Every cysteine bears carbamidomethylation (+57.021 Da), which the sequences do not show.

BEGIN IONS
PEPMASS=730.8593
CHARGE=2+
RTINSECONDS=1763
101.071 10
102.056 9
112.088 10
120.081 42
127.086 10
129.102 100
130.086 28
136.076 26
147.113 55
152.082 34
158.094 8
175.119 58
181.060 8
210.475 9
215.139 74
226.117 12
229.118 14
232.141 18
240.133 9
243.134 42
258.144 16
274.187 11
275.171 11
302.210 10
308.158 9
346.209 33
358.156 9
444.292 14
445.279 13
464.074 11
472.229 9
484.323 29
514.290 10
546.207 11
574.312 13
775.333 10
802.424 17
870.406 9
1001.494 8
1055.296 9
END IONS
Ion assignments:
  147.113 y1 +K
  275.171 y2 +Q
  346.209 y3 +A
  445.279 y4 +V
  574.312 y5 +E
  802.424 y7 +EV
  243.134 b2 +IE
  358.156 b3 +D
  129.102 y1-H2O
  130.086 y1-NH3
  258.144 y2-NH3
  215.139 a2
  101.071 imm. Q
  102.056 imm. E
Possible identities:
- IEDSDVEVEVAQK | very high, 99%
Elemental formula: C61H101N15O26 | Precursor error: -0.1 ppm | Explained intensity: 51% | Bonds covered: 8 of 12 | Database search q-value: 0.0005 | Protein's organism: Phaeodactylum tricornutum | Neutral mass: 1459.704 Da | Stretches of unproven order: I1-E2, S4-V6, E7-V8

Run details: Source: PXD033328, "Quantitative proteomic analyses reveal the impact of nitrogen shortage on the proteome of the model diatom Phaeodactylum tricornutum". Organism of origin: Phaeodactylum tricornutum. Sample conditions: strain: Pt1 CCMP2561; material: cells; time: 7 days. For digestion, trypsin was used. Instrument: Q Exactive HF (fragmentation by HCD).